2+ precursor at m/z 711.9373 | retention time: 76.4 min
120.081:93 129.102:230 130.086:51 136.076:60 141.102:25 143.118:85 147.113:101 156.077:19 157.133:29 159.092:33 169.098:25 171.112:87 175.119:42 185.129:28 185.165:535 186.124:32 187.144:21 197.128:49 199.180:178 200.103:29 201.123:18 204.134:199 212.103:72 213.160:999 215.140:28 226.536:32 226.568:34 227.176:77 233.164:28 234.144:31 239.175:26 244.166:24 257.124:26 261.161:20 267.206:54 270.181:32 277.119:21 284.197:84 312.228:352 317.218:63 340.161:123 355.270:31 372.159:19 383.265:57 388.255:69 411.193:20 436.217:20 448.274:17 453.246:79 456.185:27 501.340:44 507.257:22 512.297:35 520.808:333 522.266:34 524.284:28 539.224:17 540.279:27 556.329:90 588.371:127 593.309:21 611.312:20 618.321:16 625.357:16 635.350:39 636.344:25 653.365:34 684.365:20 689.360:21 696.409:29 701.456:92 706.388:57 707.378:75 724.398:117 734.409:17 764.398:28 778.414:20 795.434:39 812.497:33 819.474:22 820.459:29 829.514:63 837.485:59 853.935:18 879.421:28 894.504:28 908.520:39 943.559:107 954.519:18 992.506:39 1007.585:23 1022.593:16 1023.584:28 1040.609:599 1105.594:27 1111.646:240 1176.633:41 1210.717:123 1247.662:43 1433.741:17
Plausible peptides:
1. VLVAPNQLSLAIGK (prob. 99%)
Chemical formula: C65H115N17O18
Calculated monoisotopic mass: 1421.8606 Da
Mass error: -0.4 ppm
Backbone bonds with an ion: 12 of 13
From protein: Transcription termination/antitermination protein NusA (nusA, H9UC04)
Observed mass: 1421.860 Da
Marked peaks: 129.102 (y1-18), 130.086 (y1-17), 141.102 (internal AP-28), 143.118 (internal VA-28), 147.113 (y1), 157.133 (internal LA-28), 169.098 (internal AP), 171.112 (internal VA), 185.129 (internal LA), 185.165 (a2), 186.124 (y2-18), 201.123 (internal LS), 204.134 (y2), 212.103 (internal PN), 213.160 (b2), 284.197 (internal LVA), 312.228 (b3), 317.218 (y3), 340.161 (internal PNQ), 355.270 (a4), 383.265 (b4), 388.255 (y4), 453.246 (internal PNQL), 501.340 (y5), 512.297 (y10-17^2), 520.808 (y10^2), 540.279 (internal PNQLS), 556.329 (y11^2), 588.371 (y6), 653.365 (internal PNQLSL), 701.456 (y7), 829.514 (y8), 943.559 (y9), 1022.593 (y10-18), 1023.584 (y10-17), 1040.609 (y10), 1111.646 (y11), 1210.717 (y12)

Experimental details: Sample origin: Fervidobacterium pennivorans DSM 9078. Conditions of this sample: strain: DSM 9078; genome: CP003260. Proteolysis was carried out with trypsin. For these measurements the instrument was Orbitrap Exploris 480.